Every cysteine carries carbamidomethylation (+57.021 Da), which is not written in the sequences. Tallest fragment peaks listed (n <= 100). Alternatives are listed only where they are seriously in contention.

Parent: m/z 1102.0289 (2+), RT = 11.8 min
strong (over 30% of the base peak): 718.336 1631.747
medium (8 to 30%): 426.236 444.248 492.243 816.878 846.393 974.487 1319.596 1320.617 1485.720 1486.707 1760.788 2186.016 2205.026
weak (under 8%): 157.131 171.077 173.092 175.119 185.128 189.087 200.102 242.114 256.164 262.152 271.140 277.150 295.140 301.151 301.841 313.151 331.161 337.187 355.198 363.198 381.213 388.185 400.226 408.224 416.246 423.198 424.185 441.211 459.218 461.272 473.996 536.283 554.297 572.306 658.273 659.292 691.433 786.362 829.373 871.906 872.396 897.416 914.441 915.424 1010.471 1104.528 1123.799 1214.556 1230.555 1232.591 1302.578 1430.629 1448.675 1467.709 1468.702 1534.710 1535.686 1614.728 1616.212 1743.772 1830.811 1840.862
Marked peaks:
mz,ion
157.131,a2+
171.077,internal ST-H2O
173.092,internal TA
175.119,y1+
185.128,b2+
189.087,internal ST
200.102,internal AQ
262.152,y2+
295.140,internal QPS-H2O
301.151,internal TAQ
313.151,internal QPS
355.198,b4-H2O+
363.198,y3+
388.185,internal STAQ
426.236,b5-H2O+
441.211,internal QPSQ
444.248,b5+
492.243,y4+
554.297,b6-H2O+
572.306,b6+
658.273,internal PSQSEE
718.336,y6+
829.373,y7-NH3+
846.393,y7+
871.906,y15-NH3++
974.487,y8+
1214.556,y10-H2O+
1232.591,y10+
1302.578,y11-NH3+
1319.596,y11+
1430.629,y12-NH3+
1467.709,b14-H2O+
1468.702,b14-NH3+
1485.720,b14+
1534.710,y13+
1614.728,y14-NH3+
1631.747,y14+
1840.862,b17+
Leading candidate: ALSTAQPSQSEEKQPEETSR, probability 0.99
PTMs: none
Molecular formula: C89H147N27O38
Mass error: +1.5 ppm
Explained intensity: 66%
Bonds covered: 13 of 19
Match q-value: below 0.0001
Order taken from the database: A1-L2, S3-A5, S8-Q9, P15-E16

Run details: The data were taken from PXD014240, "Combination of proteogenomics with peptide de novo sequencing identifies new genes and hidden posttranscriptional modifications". Sample source (organism): Sordaria macrospora. Conditions of this sample: strain: R19027 (wild type); genotype: wild type; genome: PRJNA391581; material: mycelium; time: 7 days; medium: BMM liquid medium; method: trypsin digestion, pH 8. Enzyme: trypsin.